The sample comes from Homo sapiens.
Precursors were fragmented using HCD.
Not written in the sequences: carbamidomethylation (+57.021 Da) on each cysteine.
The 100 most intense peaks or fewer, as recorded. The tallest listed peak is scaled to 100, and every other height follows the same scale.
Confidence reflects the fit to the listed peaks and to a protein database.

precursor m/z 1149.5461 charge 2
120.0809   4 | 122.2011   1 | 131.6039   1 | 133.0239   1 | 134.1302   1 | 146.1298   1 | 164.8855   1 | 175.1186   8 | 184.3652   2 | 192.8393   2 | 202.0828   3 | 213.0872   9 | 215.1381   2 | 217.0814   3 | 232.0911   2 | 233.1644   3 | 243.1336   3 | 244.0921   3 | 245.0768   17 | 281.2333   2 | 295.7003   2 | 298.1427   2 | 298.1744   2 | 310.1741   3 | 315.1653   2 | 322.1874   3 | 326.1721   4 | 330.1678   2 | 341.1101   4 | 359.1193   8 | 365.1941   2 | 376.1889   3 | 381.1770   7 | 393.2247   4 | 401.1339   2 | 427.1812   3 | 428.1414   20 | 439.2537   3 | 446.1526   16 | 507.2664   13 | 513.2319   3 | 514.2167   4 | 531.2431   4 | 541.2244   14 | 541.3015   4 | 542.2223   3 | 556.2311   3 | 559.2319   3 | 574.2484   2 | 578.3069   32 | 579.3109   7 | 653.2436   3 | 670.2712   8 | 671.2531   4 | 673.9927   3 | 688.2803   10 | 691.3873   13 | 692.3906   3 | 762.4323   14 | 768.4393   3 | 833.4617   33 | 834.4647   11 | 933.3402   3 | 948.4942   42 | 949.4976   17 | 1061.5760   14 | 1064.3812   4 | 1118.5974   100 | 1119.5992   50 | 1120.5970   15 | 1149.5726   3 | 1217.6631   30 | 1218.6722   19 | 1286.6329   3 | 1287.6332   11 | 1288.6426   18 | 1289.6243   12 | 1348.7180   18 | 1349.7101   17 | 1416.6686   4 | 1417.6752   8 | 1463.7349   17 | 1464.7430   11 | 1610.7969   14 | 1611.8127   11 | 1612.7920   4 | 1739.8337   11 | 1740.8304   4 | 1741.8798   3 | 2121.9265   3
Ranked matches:
* DENSLEFDMVGIDAAIANAFR [99%]
Modifications: none; Calculated monoisotopic mass: 2297.0634 Da; Bond coverage: 19 of 20; Protein's organism: Homo sapiens; Neutral mass: 2297.078 Da; Stretches of unproven order: D1-E2
Explained peaks: 1118.5974: y11; 1119.5992: y11 isotope; 948.4942: y9; 833.4617: y8; 578.3069: y5; 1217.6631: y12; 428.1414: b4-H2O; 1218.6722: y12 isotope; 1348.7180: y13; 1463.7349: y14; 949.4976: y9 isotope; 245.0768: b2; 1349.7101: y13 isotope; 446.1526: b4; 1120.5970: y11 2nd isotope; 1061.5760: y10; 762.4323: y7; 541.2244: b5-H2O; 1610.7969: y15; 507.2664: y4; 691.3873: y6; 1464.7430: y14 isotope; 1611.8127: y15 isotope; 1739.8337: y16; 834.4647: y8 isotope; 688.2803: b6; 359.1193: b3; 175.1186: y1; 670.2712: b6-H2O; 579.3109: y5 isotope; 671.2531: b6-NH3; 531.2431: a5; 393.2247: y3; 1740.8304: y16 isotope; 1064.3812: b9-NH3; 120.0809: immonium F; 341.1101: b3-H2O; 202.0828: NS internal; 243.1336: LE internal; 559.2319: b5; 933.3402: b8-NH3; 692.3906: y6 isotope; 322.1874: y2; 244.0921: EN internal; 217.0814: a2; 330.1678: SLE internal; 315.1653: NSL internal; 215.1381: LE-CO internal